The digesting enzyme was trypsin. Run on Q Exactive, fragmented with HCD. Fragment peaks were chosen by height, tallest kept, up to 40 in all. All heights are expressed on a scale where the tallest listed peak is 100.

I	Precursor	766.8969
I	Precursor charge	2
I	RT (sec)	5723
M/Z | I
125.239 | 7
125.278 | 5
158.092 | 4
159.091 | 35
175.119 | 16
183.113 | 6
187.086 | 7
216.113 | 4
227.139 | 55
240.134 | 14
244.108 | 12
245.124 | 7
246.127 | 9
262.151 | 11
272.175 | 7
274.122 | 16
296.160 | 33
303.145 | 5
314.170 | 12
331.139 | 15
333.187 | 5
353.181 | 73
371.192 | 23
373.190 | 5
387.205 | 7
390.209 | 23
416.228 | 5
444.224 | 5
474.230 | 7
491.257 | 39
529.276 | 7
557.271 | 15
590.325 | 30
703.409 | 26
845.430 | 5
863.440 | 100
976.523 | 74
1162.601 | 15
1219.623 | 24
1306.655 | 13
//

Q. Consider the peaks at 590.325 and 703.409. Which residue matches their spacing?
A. A difference of 113.084 is observed; it matches leucine or isoleucine (L/I), residue mass 113.084.

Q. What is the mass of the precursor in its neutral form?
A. Applying (m/z − 1.00728) × 2 yields 1531.779 Da.

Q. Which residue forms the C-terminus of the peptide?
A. R = arginine.

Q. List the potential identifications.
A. (+42.01)-ALSGWIC(+57.02)LVTGASR, 0.99

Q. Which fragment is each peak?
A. 175.119: y1; 262.151: y2; 333.187: y3; 390.209: y4; 491.257: y5; 590.325: y6; 703.409: y7; 863.440: y8; 976.523: y9; 1162.601: y10; 1219.623: y11; 1306.655: y12; 227.139: b2; 314.170: b3; 371.192: b4; 557.271: b5; 158.092: y1-NH3; 245.124: y2-NH3; 474.230: y5-NH3; 845.430: y8-H2O; 296.160: b3-H2O; 353.181: b4-H2O; 529.276: a5; 216.113: int. GW-CO; 244.108: int. GW; 246.127: int. IC(+57.02)-CO; 274.122: int. IC(+57.02); 331.139: int. SGW; 373.190: int. C(+57.02)LV; 387.205: int. IC(+57.02)L; 444.224: int. LSGW; 159.091: Imm-W

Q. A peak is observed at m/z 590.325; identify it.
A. For m/z 590.325, the assignment is y6: the last 6 residues (VTGASR), charge 1+.

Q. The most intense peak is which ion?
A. m/z 863.440 is assigned as y8, that is, the last 8 residues (CLVTGASR), charge 1+.

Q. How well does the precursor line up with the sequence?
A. Error -1.6 ppm vs. calculated m/z 766.8981.